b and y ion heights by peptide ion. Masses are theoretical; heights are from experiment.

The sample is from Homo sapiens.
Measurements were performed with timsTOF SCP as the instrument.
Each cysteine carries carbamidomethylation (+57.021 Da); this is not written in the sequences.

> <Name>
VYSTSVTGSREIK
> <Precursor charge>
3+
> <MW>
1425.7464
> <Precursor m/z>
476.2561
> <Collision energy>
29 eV
MZ,Relative intensity,ion
389.2395,0.464,y3
451.2187,0.550,b4
539.2986,0.874,y10(2+)
582.8146,0.556,y11(2+)
632.3726,0.543,y5
664.3463,0.695,y12(2+)
689.3940,0.901,y6
790.4418,0.854,y7
889.5101,1.000,y8
976.5422,0.954,y9
1077.5898,0.417,y10
//

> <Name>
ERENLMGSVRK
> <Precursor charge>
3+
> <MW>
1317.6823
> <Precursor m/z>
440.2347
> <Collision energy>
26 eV
MZ,Relative intensity,ion
273.6715,0.418,y5(2+)
303.2139,0.548,y2
321.6639,0.399,b5(2+)
402.2823,0.279,y3
489.3144,0.260,y4
529.2365,0.702,b4
546.3358,1.000,y5
642.3206,0.716,b5
677.3763,0.471,y6
830.3825,0.322,b7
//

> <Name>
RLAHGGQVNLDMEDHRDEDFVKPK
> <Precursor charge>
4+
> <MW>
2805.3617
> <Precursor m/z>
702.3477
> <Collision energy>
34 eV
MZ,Relative intensity,ion
244.1656,0.689,y2
341.2296,0.729,b3
360.6986,0.735,b7(2+)
372.2605,0.675,y3
410.2328,0.490,b8(2+)
467.2543,0.695,b9(2+)
535.3099,0.384,b5
592.3314,0.609,b6
618.3973,0.258,y5
635.8306,1.000,y10(2+)
720.3900,0.358,b7
768.8648,0.834,b14(2+)
819.4584,0.755,b8
880.8990,0.510,y14(2+)
937.4411,0.404,y15(2+)
994.4625,0.424,y16(2+)
1165.0475,0.543,y20(2+)
//

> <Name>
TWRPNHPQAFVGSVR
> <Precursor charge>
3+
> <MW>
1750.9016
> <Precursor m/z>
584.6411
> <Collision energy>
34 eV
MZ,Relative intensity,ion
361.2194,0.461,y3
396.6986,0.530,b6(2+)
418.2408,0.350,y4
444.2354,0.038,b3
480.7667,0.573,y9(2+)
509.2543,0.359,b8(2+)
517.3093,0.577,y5
541.2881,0.077,b4
549.2961,0.534,y10(2+)
618.3071,0.346,b10(2+)
654.8440,0.509,y12(2+)
655.3311,0.744,b5
664.3777,0.573,y6
735.4148,0.316,y7
739.8680,0.474,b13(2+)
792.3900,1.000,b6
825.9342,0.496,y14(2+)
863.4734,0.436,y8
960.5261,0.329,y9
//

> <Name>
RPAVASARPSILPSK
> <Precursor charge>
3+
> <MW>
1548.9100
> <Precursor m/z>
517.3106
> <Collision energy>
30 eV
MZ,Relative intensity,ion
234.1448,0.087,y2
325.1983,0.079,b3
331.1976,0.495,y3
371.2289,0.072,y7(2+)
405.2407,0.209,b8(2+)
424.2667,0.131,b4
444.2816,0.097,y4
484.7980,0.047,y9(2+)
495.3038,0.088,b5
497.2831,0.237,b10(2+)
553.8251,0.493,b11(2+)
582.3358,0.065,b6
610.3671,1.000,b12(2+)
613.3668,0.121,y12(2+)
644.3978,0.104,y6
648.8853,0.095,y13(2+)
653.3729,0.120,b7
658.8935,0.133,b13(2+)
697.4117,0.039,y14(2+)
702.4095,0.258,b14(2+)
741.4505,0.103,y7
809.4741,0.040,b8
906.5268,0.028,b9
968.5887,0.029,y9
1055.6207,0.018,y10
1106.6429,0.017,b11
1126.6578,0.008,y11
1393.8162,0.039,y14
//

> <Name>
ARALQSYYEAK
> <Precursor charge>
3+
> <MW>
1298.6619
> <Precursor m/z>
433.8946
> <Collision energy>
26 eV
MZ,Relative intensity,ion
218.1499,0.738,y2
299.1826,0.584,b3
337.1632,0.973,y5(2+)
347.1925,0.711,y3
412.2667,0.731,b4
510.2558,1.000,y4
540.3253,0.429,b5
627.3573,0.570,b6
673.3192,0.248,y5
760.3512,0.705,y6
790.4206,0.591,b7
888.4098,0.450,y7
//

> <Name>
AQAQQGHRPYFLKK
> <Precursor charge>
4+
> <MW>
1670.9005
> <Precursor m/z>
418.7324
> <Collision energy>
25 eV
MZ,Relative intensity,ion
388.2918,0.772,y3
476.2924,0.663,y7(2+)
527.2573,0.793,b5
544.8218,0.641,y8(2+)
573.3326,1.000,y9(2+)
637.3618,0.978,y10(2+)
698.4236,0.576,y5
701.3911,0.641,y11(2+)
795.4763,0.848,y6
//

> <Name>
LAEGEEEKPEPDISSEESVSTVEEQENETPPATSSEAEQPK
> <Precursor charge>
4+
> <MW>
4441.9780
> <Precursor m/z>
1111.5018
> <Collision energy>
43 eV
MZ,Relative intensity,ion
372.2242,0.548,y3
488.7327,0.634,y9(2+)
500.2351,0.548,b5
572.3038,0.457,y5
605.2853,0.588,b11(2+)
621.3041,1.000,y12(2+)
629.2777,0.309,b6
671.8279,0.577,y13(2+)
701.3464,0.440,y6
719.3408,0.668,b13(2+)
736.3492,0.594,y14(2+)
762.8569,0.548,b14(2+)
788.3785,0.600,y7
793.3707,0.640,y15(2+)
870.8942,0.120,b16(2+)
875.4105,0.320,y8
886.4153,0.200,b8
935.4155,0.371,b17(2+)
976.4582,0.417,y9
978.9315,0.617,b18(2+)
986.4425,0.457,y18(2+)
1112.5106,0.366,b10
1122.5055,0.166,b21(2+)
1144.5481,0.286,y11
1172.0397,0.457,b22(2+)
1194.5378,0.486,y22(2+)
1236.5610,0.303,b23(2+)
1241.6008,0.371,y12
1342.6486,0.229,y13
1352.1094,0.783,y25(2+)
1551.1757,0.543,b28(2+)
//